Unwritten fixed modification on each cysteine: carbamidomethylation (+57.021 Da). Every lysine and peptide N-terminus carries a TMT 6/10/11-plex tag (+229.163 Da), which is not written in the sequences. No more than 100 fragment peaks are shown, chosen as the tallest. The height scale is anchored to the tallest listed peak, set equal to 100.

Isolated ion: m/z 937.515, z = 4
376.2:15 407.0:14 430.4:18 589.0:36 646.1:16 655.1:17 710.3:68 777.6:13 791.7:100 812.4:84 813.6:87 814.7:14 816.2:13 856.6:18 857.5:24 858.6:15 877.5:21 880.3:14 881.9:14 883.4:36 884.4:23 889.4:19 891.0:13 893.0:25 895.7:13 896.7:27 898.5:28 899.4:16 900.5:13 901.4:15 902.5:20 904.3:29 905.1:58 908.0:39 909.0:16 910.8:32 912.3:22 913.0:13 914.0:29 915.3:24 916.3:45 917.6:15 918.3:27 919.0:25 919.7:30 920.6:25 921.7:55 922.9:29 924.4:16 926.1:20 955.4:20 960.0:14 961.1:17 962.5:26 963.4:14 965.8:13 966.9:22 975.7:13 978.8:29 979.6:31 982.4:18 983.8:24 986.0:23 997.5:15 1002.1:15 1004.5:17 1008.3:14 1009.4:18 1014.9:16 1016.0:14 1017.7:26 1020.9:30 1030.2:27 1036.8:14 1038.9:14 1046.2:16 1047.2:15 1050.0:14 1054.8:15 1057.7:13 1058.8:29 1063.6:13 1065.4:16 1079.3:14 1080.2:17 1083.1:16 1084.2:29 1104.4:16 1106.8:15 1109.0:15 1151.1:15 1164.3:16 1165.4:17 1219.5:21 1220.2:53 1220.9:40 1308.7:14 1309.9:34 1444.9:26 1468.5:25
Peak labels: 812.4 (y8), 883.4 (y9 +A), 982.4 (y10 +V), 1308.7 (y14), 1083.1 (y22++), 1063.6 (b8), 589.0 (b9++ +L), 710.3 (b11++ +LE), 791.7 (b12++ +Y), 1106.8 (b18++), 884.4 (y9 13C)
Top hit: LLHINATALLEYPEYSGPLLPASAVAPGPSALDR with an M+1 precursor
How sure: 55%
Competing matches: LLHIN(+0.98)ATALLEYPEYSGPLLPASAVAPGPSALDR (15%)
Either deamidation, or the instrument picked a heavier isotope.

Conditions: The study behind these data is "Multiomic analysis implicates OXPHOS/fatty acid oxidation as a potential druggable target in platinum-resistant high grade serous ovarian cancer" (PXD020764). Species: Homo sapiens. Sample details: material: cells; health: high grade serous ovarian cancer; extract: acetyl-lysine peptide enrichment (acetylome); multiplexed conditions: cell line pairs (platinum-sensitive and resistant), carboplatin 8 h, 24 h or vehicle, plus bridge channel. The protease used was trypsin. MS/MS on Orbitrap Fusion, fragmentation by CID. Low-resolution MS/MS; allow 0.5 m/z on fragment masses.